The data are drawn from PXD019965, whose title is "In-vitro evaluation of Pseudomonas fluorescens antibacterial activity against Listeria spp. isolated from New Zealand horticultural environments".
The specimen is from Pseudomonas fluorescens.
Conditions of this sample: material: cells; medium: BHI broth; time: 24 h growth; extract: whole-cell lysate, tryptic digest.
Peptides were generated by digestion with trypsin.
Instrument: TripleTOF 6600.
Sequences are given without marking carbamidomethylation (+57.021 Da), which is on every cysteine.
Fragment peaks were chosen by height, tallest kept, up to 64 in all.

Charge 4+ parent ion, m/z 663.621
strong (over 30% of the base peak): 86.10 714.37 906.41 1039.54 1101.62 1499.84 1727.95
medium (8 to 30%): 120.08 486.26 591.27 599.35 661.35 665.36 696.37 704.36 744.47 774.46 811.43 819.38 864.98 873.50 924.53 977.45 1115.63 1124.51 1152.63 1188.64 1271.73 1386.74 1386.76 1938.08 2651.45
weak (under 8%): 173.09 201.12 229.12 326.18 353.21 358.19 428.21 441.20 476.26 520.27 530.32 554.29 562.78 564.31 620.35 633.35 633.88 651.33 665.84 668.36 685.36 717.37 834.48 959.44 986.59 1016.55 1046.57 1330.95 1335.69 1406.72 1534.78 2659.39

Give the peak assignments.
744.47 → y6
873.50 → y7
986.59 → y8
1101.62 → y9
1271.73 → y11
1386.76 → y12
1499.84 → y13
1727.95 → y15
1938.08 → y17
486.26 → b5
599.35 → b6
714.37 → b7
811.43 → b8
924.53 → b9
1039.54 → b10
520.27 → b10^2+
1152.63 → b11
633.35 → b12^2+
685.36 → y12-17^2+
696.37 → b7-18
2651.45 → precursor
86.10 → immonium L/I

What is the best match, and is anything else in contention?
1. SKGNVLDPLDIIDGIDLETLVQKR | 99%

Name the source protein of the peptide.
Valine--tRNA ligase (U0037_05285, A0ACD4XW80), residues 555 to 578 (other genes whose proteins hold it: 1).

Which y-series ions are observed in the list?
y6, y7, y8, y9, y11, y12, y13, y15 and y17.